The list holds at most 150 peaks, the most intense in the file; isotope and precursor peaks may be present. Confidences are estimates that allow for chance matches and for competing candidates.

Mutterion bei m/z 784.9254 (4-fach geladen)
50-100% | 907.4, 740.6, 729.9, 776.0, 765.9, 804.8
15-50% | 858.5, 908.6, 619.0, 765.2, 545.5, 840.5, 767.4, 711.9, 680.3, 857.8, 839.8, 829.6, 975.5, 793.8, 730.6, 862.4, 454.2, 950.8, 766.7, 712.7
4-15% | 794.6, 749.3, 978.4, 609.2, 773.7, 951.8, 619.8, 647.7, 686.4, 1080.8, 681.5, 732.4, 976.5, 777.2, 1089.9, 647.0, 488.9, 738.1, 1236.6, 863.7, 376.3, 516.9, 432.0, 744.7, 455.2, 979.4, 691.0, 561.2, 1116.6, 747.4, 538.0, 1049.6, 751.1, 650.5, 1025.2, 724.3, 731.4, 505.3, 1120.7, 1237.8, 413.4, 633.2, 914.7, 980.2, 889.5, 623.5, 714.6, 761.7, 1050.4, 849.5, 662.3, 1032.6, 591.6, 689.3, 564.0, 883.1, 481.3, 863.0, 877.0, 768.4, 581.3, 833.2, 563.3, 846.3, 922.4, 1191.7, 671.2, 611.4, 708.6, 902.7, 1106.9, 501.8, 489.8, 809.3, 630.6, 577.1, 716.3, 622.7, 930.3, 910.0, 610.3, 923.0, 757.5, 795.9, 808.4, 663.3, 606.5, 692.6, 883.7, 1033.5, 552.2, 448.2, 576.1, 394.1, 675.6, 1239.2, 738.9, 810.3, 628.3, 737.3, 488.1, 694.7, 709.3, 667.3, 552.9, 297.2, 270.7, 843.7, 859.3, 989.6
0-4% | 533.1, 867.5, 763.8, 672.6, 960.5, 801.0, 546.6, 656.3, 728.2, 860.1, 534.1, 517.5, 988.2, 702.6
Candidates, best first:
1) [TMT6plex]-SFVSVILGGFGEGAGAPAVAAAAPTGEM[Oxidation]K[TMT6plex]: 99%
Modified residues: a TMT 6/10/11-plex tag on the N-terminus, oxidation on M28 and a TMT 6/10/11-plex tag on K29; Elemental formula: C135[13C]8H228N32[15N]2O42S; Mass error: +1.4 ppm; Intensity explained: 37%; Bonds covered: 15 of 28; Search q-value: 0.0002; Organism: Paratrimastix pyriformis; Precursor neutral mass: 3135.672 Da; Residues the ladder does not order: S1-V3, S4-V5, G9-F10, G11-E12, P17-A22, P24-T25, G26-M28
Interpreted peaks:
mz,ion
376.3,y1
454.2,y6^2
563.3,b3
619.0,b10^2
709.3,y4
711.9,b12^2
729.9,y13^2
749.3,b5
765.2,y14^2
776.0,b14^2
793.8,y15^2
804.8,b15^2
829.6,y16^2
839.8,b16^2
857.8,y17^2
862.4,b6
907.4,y6
950.8,y19^2
975.5,b7
976.5,b7+i
978.4,y7
979.4,y7+i
1032.6,b8
1033.5,b8+i
1236.6,b10
1237.8,b10+i

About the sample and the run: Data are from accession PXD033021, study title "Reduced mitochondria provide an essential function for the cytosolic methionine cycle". Source species: Paratrimastix pyriformis. The sample: material: cells; tmt channels: differential centrifugation subcellular fractions (LOPIT). The protease used was trypsin. The mass spectrometer used was Orbitrap Fusion, with CID as the fragmentation method. MS2 resolution: low (0.5 m/z tolerance).